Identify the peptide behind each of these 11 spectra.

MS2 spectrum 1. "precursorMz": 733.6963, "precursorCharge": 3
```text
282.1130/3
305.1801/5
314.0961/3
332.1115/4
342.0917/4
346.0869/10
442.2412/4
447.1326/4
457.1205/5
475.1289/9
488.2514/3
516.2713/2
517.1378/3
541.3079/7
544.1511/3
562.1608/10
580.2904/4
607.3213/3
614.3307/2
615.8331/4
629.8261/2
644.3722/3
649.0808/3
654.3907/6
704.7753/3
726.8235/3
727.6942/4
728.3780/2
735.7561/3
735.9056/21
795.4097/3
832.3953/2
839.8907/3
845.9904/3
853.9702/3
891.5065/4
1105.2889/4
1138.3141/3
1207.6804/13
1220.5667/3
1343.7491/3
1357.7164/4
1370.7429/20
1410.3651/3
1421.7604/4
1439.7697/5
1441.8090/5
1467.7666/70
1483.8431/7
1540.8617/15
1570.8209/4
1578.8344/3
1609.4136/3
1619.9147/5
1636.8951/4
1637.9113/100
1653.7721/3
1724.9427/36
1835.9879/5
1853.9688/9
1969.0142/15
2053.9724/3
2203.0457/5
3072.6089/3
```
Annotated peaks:
305.1801	y3
346.0869	b3
442.2412	y4
447.1326	a4
457.1205	b4-H2O
475.1289	b4
488.2514	int PGLYG
541.3079	y5
544.1511	b5-H2O
562.1608	b5
654.3907	y6
727.6942	p-H2O 3+
853.9702	y16-H2O 2+
1207.6804	y11
1370.7429	y12
1483.8431	y13
1540.8617	y14
1619.9147	y15-H2O
1637.9113	y15
1724.9427	y16
1835.9879	y17-H2O
1853.9688	y17
1969.0142	y18
Possible peptides: {"DDDESPGLYGFLHVIVHSAK": 0.99}

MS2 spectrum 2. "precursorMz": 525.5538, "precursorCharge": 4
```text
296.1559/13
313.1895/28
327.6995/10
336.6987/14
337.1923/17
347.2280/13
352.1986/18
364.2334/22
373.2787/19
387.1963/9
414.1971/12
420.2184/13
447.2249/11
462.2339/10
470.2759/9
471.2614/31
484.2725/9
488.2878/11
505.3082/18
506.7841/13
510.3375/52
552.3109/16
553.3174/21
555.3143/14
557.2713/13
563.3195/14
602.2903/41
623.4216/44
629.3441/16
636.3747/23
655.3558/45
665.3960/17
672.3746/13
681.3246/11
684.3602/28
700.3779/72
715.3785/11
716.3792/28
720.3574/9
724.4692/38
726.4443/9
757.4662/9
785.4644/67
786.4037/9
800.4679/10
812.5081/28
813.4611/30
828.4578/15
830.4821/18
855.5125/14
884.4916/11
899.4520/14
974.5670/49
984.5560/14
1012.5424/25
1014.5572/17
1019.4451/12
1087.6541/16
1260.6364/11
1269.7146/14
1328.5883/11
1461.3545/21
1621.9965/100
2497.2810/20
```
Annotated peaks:
352.1986	int TIH
364.2334	int IHL
373.2787	y3
471.2614	b7 2+
506.7841	b8 2+
510.3375	y4
557.2713	int QEWI
563.3195	b9 2+
623.4216	y5
700.3779	b5
724.4692	y6
785.4644	a6
813.4611	b6
974.5670	y8
984.5560	a8
1012.5424	b8
1087.6541	y9
1269.7146	y11-NH3
Possible peptides: {"KKQEWIQAIYSTIHLLK": 0.99}

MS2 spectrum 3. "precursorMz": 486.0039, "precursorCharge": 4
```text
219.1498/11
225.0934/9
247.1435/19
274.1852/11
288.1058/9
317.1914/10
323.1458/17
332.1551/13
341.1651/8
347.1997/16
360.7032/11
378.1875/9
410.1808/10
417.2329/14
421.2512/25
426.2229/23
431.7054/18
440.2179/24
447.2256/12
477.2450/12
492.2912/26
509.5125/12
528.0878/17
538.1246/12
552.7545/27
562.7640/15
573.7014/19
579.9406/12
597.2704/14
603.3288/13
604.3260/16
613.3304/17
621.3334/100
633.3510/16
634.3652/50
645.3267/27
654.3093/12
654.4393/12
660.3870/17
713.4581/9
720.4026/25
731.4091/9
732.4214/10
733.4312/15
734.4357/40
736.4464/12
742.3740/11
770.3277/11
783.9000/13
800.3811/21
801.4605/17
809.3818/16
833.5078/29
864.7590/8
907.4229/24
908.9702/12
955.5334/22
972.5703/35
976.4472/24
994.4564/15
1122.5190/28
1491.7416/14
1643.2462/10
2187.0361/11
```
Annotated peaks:
274.1852	y2
323.1458	b3
332.1551	b9 3+
360.7032	y6 2+
421.2512	y3
447.2256	int VEAF
492.2912	y4
552.7545	b10-H2O 2+
603.3288	y5-H2O
621.3334	y5
720.4026	y6
801.4605	y7-H2O
907.4229	b8
976.4472	b9-H2O
994.4564	b9
1122.5190	b10
Possible peptides: {"ANHPHNVHSQVVEAFVR": 0.99}

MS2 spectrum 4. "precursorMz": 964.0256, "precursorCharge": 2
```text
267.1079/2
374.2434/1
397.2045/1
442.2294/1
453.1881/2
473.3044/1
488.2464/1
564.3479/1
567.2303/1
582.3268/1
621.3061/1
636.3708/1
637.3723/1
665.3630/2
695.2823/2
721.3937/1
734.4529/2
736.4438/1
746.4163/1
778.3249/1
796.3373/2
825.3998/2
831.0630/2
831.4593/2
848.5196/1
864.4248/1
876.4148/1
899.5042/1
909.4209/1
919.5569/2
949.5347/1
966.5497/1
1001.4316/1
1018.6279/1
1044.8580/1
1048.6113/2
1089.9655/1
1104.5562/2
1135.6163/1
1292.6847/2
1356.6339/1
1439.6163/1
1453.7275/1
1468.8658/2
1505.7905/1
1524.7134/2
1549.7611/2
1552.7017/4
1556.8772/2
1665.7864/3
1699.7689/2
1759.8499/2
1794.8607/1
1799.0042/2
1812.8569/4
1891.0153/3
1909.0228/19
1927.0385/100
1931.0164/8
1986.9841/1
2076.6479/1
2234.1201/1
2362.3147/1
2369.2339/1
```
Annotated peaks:
267.1079	b2
453.1881	b3
473.3044	y4
567.2303	b4
636.3708	y5
695.2823	b5
778.3249	b6-H2O
796.3373	b6
848.5196	y7
899.5042	y15 2+
909.4209	b7
919.5569	y8
1018.6279	y9
1927.0385	p
Possible peptides: {"EHWNQTIVALVYNVLK": 0.90}

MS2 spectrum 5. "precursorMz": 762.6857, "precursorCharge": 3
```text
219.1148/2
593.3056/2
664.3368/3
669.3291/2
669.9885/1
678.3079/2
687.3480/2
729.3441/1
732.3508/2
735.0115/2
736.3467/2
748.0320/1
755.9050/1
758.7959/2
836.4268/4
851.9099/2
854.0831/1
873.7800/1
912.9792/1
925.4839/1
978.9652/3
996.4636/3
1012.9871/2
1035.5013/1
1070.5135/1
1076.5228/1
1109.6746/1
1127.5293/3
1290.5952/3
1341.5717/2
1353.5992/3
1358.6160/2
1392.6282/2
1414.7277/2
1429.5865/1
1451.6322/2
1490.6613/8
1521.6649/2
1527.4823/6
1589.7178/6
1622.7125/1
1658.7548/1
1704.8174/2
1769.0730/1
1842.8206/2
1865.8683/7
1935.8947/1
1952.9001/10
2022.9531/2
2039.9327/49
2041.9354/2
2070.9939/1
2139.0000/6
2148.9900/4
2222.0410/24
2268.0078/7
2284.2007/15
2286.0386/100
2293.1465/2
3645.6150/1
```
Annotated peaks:
219.1148	a2
593.3056	y5
664.3368	y6
836.4268	y8
851.9099	y15 2+
996.4636	y9
1070.5135	b9
1127.5293	b10
1290.5952	b11
1353.5992	y12
1490.6613	y13
1521.6649	b13
1589.7178	y14
1622.7125	b14
1865.8683	y16
1935.8947	y17-NH3
1952.9001	y17
2039.9327	y18
2139.0000	y19
2286.0386	p
Possible peptides: {"M(ox)VSSYLVHHGYC(cam)ATAEAFAR": 0.99}

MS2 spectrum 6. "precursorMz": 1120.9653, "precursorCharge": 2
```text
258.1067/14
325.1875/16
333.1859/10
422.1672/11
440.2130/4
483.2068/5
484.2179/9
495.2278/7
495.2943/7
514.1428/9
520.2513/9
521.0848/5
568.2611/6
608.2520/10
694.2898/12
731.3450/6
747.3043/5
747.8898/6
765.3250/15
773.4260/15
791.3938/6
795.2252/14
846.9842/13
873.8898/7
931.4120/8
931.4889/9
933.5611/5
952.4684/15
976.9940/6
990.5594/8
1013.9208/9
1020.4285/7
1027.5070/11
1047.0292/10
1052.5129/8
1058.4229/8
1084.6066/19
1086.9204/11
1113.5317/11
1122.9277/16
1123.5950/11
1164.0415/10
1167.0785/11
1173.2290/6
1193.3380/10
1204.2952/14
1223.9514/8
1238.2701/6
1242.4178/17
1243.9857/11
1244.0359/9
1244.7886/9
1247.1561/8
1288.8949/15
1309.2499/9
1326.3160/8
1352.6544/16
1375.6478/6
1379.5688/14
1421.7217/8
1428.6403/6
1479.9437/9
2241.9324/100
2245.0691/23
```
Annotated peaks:
258.1067	b3
333.1859	y2
608.2520	y4
694.2898	b6
747.3043	b7-H2O
765.3250	b7
1058.4229	y8
Possible peptides: {"EAGIC(cam)YASIAM(ox)ATDYDC(cam)WK": 0.90}

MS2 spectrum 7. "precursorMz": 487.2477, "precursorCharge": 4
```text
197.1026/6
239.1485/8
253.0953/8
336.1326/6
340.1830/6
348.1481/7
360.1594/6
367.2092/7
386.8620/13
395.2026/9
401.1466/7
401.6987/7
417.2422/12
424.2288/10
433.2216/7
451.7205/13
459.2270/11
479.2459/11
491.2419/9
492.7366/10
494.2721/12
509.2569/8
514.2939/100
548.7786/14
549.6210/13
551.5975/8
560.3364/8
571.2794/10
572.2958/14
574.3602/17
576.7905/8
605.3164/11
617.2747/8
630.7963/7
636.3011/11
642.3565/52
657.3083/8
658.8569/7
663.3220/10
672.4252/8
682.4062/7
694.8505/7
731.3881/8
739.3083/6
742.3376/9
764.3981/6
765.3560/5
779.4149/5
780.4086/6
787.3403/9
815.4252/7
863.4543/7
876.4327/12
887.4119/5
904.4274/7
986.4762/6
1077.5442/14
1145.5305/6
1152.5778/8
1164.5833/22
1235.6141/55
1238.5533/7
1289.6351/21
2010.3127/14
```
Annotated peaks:
340.1830	int PEL
395.2026	int ASVH
417.2422	y3
509.2569	y13 3+
514.2939	y4
576.7905	y10 2+
642.3565	y5
694.8505	y12 2+
765.3560	b14 2+
779.4149	y6
1152.5778	y10
1289.6351	y11
Possible peptides: {"YASVHVHTNASHQPELR": 0.99}

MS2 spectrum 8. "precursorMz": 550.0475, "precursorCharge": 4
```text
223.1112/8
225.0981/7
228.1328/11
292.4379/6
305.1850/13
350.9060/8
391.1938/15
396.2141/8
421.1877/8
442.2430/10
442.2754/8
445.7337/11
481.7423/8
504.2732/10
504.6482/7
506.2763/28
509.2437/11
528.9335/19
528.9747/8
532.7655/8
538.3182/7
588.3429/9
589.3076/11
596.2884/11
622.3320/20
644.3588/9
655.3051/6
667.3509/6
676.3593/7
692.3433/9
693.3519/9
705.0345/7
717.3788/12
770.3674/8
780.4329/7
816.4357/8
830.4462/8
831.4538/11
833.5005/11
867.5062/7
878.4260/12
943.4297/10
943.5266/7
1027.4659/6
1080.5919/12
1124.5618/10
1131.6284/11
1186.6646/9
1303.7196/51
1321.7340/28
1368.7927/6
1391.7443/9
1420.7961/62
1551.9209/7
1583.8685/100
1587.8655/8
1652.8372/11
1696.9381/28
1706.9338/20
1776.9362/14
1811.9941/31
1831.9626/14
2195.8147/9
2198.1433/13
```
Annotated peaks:
305.1850	y3
391.1938	int NLY
442.2430	y4
588.3429	y10-H2O 2+
589.3076	y5
717.3788	y6
830.4462	y7
943.5266	y8
1080.5919	y9
1303.7196	y11-H2O
1321.7340	y11
1420.7961	y12
1583.8685	y13
1696.9381	y14
Possible peptides: {"SAEVNLYVQIHLLQFHGTK": 0.99}

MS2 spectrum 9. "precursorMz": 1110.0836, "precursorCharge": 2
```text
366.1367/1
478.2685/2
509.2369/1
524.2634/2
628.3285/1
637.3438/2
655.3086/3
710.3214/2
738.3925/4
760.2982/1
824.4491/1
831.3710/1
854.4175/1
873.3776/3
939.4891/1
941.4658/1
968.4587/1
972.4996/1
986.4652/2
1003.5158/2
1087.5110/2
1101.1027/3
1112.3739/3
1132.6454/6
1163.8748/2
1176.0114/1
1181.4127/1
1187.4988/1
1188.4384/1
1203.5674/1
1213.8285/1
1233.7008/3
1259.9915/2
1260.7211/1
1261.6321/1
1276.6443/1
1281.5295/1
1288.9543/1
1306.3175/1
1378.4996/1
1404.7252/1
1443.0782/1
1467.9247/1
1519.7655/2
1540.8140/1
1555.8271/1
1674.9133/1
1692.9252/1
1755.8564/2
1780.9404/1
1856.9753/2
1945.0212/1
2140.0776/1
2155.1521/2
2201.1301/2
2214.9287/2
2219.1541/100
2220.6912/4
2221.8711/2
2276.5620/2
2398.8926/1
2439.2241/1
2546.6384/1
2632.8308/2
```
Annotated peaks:
509.2369	b4-H2O
524.2634	y3
637.3438	y4
655.3086	b5
738.3925	y5
873.3776	b7
968.4587	b8-H2O
986.4652	b8
1087.5110	b9
1132.6454	y9
1233.7008	y10
1674.9133	y14-H2O
1692.9252	y14
2219.1541	p
Possible peptides: {"IYSYQM(ox)ALTPVVVTLWYR": 0.90}

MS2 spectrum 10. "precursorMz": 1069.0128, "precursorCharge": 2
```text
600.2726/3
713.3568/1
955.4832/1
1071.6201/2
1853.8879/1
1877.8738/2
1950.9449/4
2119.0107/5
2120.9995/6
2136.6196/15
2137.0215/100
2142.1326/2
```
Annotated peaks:
600.2726	y5
713.3568	y6
955.4832	y8
1853.8879	y16
1950.9449	y17
2137.0215	p
Possible peptides: {"WPGSSLYYEVEILSHDNK": 0.90}

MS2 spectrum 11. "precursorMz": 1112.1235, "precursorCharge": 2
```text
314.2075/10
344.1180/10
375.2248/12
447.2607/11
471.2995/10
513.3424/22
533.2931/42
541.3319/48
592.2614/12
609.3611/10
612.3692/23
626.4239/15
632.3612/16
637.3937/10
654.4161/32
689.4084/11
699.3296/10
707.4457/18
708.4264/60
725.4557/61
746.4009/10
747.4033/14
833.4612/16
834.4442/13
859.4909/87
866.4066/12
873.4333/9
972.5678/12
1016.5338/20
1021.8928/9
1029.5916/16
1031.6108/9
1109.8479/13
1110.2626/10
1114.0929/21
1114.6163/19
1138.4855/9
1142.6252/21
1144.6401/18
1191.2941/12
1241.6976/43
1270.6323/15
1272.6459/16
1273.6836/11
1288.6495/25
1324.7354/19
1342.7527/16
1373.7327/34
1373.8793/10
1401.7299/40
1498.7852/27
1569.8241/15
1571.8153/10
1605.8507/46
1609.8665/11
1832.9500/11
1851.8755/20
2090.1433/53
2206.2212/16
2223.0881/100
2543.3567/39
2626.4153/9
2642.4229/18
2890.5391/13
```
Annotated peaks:
314.2075	b3
541.3319	b5
626.4239	a6
637.3937	b6-NH3
654.4161	b6
707.4457	b7-H2O
708.4264	b7-NH3
725.4557	b7
1031.6108	b10-H2O
1270.6323	y12-H2O
1288.6495	y12
1401.7299	y13
1498.7852	y14
1569.8241	y15
Possible peptides: {"TLVNLLAPLNPVLSTAALDC(cam)K": 0.90}

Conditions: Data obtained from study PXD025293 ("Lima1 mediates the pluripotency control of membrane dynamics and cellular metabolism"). The sample is from Mus musculus. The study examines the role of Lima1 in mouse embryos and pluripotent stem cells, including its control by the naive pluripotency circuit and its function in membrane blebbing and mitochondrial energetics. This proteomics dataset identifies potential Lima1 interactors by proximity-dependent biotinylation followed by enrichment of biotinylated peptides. Protease for the digest: trypsin. The measurements were made on timsTOF Pro. The software merged each recognised isotope cluster into one peak at charge 1.